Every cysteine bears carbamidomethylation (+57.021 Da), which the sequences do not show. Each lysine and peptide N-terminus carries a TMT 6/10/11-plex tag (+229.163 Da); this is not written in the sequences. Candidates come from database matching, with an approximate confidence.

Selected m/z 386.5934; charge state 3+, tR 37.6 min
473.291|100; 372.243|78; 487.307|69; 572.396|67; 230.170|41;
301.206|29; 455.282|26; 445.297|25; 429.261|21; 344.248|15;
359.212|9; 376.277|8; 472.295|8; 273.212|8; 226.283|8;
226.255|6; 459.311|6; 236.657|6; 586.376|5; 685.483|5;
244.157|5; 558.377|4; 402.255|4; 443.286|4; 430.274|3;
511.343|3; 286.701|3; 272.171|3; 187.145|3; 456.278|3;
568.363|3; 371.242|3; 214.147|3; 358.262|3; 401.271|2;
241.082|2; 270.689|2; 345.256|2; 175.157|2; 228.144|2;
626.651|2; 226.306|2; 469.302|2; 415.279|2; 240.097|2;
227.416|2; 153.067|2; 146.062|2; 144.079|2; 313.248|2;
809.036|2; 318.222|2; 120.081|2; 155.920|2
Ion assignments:
376.277	y(1) +K
572.396	y(3) +PV
286.701	y(3)^2
301.206	b(1) +A
487.307	b(3) +SV
586.376	b(4) +V
358.262	y(1)-H2O
568.363	b(4)-H2O
273.212	a(1)
459.311	a(3)
558.377	a(4)
230.170	intact tag
Likeliest peptide: ASVVPVK
How sure: moderate

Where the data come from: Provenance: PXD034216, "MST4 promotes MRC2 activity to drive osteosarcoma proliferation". In terms of species, the sample is from Homo sapiens. Sample conditions: strain: SaOS-2; material: osteosarcoma cells; tmt mix: MST4 overexpression and empty vector control, three replicates each. Proteolysis was carried out with trypsin. Measured on Orbitrap Fusion (HCD).